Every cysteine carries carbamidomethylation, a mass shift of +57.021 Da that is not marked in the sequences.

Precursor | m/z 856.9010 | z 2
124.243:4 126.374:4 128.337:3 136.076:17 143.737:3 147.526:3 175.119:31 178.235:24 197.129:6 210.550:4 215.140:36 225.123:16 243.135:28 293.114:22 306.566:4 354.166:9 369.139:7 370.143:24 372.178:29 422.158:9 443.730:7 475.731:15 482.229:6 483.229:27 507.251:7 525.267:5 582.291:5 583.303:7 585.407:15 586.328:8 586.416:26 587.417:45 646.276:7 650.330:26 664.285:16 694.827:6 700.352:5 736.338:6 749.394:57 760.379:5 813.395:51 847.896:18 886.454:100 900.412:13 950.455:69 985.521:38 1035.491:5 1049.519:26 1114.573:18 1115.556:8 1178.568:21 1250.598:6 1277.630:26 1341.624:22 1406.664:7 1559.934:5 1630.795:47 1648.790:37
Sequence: ELEYEVHYTNM(ox)IR
Probability: 99%
Theoretical neutral mass: 1711.7876 Da; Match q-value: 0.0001; From protein: Sortilin-related receptor (LOC113495973, A0A7E5VR08); Residues: 2001-2013; Taxon: Trichoplusia ni; Measured neutral mass: 1711.787 Da
Fragment matches: 886.454: y7-64, 950.455: y7, 749.394: y6-64, 813.395: y6, 985.521: y8-64, 215.140: a2, 175.119: y1, 372.178: b3, 243.135: b2, 650.330: y5, 1049.519: y8, 1277.630: y10-64, 293.114: int(EY), 1341.624: y10, 1178.568: y9, 847.896: precursor-18^2, 1114.573: y9-64, 136.076: immonium Y, 664.285: b5, 225.123: b2-18, 475.731: y7^2, 900.412: b7, 354.166: b3-18, 422.158: int(EYE), 586.328: y5-64, 443.730: y7-64^2, 646.276: b5-18, 525.267: y8^2

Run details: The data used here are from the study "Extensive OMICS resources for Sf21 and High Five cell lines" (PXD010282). Species in the dataset: Spodoptera frugiperda and Trichoplusia ni. Conditions of this sample: strain: High Five; material: cells; extract: tryptic peptides, high pH reversed-phase prefractionated; method: MaxQuant Andromeda peak list, HCD FTMS. Proteins were digested with trypsin. Multiply charged fragments may be listed at their singly charged m/z, since the data were charge-deconvoluted.